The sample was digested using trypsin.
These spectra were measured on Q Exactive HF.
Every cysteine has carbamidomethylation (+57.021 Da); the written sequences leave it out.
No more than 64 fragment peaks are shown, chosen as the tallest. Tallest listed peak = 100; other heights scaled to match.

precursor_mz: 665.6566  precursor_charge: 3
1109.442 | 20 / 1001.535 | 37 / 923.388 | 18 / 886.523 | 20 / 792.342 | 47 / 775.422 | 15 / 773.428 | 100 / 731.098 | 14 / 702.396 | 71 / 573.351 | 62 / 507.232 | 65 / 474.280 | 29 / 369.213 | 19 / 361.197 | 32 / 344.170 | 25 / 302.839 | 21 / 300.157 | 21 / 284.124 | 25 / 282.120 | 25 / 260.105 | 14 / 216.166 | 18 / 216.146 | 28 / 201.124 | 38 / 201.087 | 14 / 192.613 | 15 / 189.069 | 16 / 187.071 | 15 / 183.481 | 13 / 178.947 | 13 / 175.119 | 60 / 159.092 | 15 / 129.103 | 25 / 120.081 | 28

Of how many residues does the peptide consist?
It contains 19 residues.

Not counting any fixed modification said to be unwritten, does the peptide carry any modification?
None.

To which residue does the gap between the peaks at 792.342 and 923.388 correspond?
Difference 131.046, in line with methionine (M) (residue mass 131.040).

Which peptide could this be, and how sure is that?
  SGHPGAPMGMADIAEVLWR (prob. 99%)

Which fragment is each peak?
- 773.428: y6
- 702.396: y5
- 507.232: b6
- 573.351: y4
- 175.119: y1
- 792.342: b9
- 1001.535: y8
- 361.197: y2
- 474.280: y3
- 282.120: b3
- 344.170: y2-NH3
- 300.157: int ADI
- 886.523: y7
- 1109.442: b12
- 923.388: b10
- 189.069: int MG
- 159.092: imm W
- 187.071: int AD
- 260.105: int GMA
- 201.087: int AE

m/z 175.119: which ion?
That peak, m/z 175.119, is y1: the last residue (R), charge 1+.

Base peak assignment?
It is y6 at m/z 773.428: the last 6 residues (AEVLWR), charge 1+.

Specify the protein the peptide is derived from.
Transketolase (tktA, B4EUH6, Proteus mirabilis), residues 24 to 42.

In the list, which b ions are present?
b3, b6, b9, b10 and b12.